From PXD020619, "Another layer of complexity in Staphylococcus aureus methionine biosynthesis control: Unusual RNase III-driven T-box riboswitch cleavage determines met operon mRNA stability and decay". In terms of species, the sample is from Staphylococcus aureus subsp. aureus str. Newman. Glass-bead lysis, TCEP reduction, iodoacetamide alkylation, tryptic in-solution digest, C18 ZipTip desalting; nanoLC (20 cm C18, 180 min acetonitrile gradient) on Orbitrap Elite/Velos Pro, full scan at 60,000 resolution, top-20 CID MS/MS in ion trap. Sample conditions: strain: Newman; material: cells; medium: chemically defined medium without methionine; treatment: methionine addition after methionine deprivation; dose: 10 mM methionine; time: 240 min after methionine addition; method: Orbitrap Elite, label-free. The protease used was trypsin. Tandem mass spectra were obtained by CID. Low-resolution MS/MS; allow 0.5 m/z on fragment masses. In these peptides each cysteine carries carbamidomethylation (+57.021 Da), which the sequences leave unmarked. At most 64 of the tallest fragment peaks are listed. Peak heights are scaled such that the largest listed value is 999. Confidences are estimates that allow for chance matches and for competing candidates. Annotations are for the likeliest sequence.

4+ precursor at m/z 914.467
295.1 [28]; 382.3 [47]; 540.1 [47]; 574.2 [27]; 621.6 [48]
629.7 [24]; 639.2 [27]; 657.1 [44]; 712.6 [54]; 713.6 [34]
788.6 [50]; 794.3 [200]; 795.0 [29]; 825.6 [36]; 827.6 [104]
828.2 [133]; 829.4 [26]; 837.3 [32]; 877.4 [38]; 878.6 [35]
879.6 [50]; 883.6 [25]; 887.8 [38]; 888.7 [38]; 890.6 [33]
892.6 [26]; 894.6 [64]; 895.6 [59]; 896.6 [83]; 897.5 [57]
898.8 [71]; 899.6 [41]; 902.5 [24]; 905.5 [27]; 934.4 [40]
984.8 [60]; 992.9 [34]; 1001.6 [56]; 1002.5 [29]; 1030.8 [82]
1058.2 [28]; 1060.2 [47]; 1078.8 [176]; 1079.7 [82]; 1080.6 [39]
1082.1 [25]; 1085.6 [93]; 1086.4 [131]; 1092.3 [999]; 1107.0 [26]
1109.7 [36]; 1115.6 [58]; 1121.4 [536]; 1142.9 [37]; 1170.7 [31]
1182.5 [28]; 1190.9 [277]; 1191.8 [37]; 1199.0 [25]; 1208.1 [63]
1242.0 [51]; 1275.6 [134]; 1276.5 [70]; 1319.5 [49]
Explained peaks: {"295.1": "b2+", "382.3": "b3+", "712.6": "y6+", "794.3": "y22+++", "825.6": "y7+", "827.6": "y15++", "984.8": "y18++", "1030.8": "y29+++", "1058.2": "b20++", "1078.8": "y10+", "1079.7": "y10+ M+1", "1085.6": "y20++", "1086.4": "y31-H2O+++ or y31-NH3+++", "1092.3": "y31+++", "1121.4": "y32+++", "1190.9": "y22++", "1242.0": "y11+", "1275.6": "b12+", "1276.5": "b12+ M+1", "1319.5": "y25++"}
Top candidate: M(ox)FSPSPAHFGAEPNSNTNVIDLAYPGVLPVVNKR 99%
Formula: C164H252N44O49S | Share of listed intensity explained: 64% | Backbone bonds with an ion: 13 of 33 | Species: Staphylococcus aureus | Precursor neutral mass: 3653.839 Da | Order not fixed by the main ion series: M1-F2, P4-S5, P6-F9, G10-E12, P13-N14, S15-N16, T17-V19, D21-A23, P25-V27, P29-R34